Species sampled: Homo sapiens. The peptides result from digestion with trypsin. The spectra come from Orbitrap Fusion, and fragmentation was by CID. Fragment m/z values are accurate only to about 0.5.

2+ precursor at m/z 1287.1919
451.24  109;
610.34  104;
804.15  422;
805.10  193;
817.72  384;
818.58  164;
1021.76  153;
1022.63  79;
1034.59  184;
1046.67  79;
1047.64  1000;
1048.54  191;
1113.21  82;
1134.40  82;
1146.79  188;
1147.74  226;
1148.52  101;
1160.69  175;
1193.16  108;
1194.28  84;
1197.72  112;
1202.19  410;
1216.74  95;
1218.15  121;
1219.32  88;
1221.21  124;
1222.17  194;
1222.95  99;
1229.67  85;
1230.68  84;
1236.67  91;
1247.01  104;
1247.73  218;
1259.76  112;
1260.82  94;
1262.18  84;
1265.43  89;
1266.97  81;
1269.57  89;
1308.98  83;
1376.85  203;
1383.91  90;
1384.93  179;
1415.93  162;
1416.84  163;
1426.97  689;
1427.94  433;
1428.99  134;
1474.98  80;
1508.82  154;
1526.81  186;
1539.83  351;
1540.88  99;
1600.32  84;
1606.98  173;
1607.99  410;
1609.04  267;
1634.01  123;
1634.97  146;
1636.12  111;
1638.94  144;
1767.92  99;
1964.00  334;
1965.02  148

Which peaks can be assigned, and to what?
[(451.24, "y1 +K(+304.21)"), (1047.64, "y6"), (1160.69, "y7 +L"), (1247.73, "y8 +S"), (1376.85, "y9 +E"), (1539.83, "y10 +Y"), (1638.94, "y11 +V"), (1767.92, "y12 +E"), (1964.00, "y14 +PV"), (1202.19, "y19++"), (610.34, "b7"), (1034.59, "b11"), (1197.72, "b12 +Y"), (1526.81, "b15 +ESL"), (1229.67, "y8-H2O"), (1193.16, "y19-H2O++"), (1508.82, "b15-H2O"), (1048.54, "y6 M+1"), (1540.88, "y10 M+1"), (1965.02, "y14 M+1")]

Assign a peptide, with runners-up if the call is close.
  LGPGGLDPVEVYESLPEELQK(+304.21) [0.99]

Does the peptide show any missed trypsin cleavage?
No missed sites.

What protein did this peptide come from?
Hsp90 co-chaperone Cdc37 (CDC37, Q16543), residues 287 to 307.

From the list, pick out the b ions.
b7, b11, b12 and b15.